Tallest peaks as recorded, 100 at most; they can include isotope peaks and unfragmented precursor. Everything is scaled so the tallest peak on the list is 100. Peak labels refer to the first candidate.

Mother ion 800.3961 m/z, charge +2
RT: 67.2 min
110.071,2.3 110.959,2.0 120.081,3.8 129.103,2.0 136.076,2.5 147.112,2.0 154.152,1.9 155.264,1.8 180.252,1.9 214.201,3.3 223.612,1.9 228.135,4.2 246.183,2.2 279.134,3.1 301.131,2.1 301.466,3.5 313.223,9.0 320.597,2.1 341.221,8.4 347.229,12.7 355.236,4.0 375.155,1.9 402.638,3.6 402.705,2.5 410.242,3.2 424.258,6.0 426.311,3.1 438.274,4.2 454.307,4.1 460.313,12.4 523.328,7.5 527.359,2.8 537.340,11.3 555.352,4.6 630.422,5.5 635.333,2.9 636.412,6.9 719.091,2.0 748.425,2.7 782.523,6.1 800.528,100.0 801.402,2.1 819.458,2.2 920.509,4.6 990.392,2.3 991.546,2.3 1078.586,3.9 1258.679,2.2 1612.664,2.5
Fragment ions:
147.112 → y1 +K
635.333 → y7
748.425 → y8 +L
819.458 → y9 +A
920.509 → y10 +T
991.546 → y11 +A
1078.586 → y12 +S
129.103 → y1-H2O
120.081 → immonium F
Top hit: FSGETSATALSATSAAK [probable]
Molecular formula: C67H110N18O27 | Error: -0.7 ppm | Explained intensity: 9% | Neutral mass: 1598.778 Da | Order not shown by the fragments: F1-T5, S11-A16

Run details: The material is from Sus scrofa domesticus. The enzyme used for digestion was trypsin. Instrument: Q Exactive HF; fragmentation: HCD.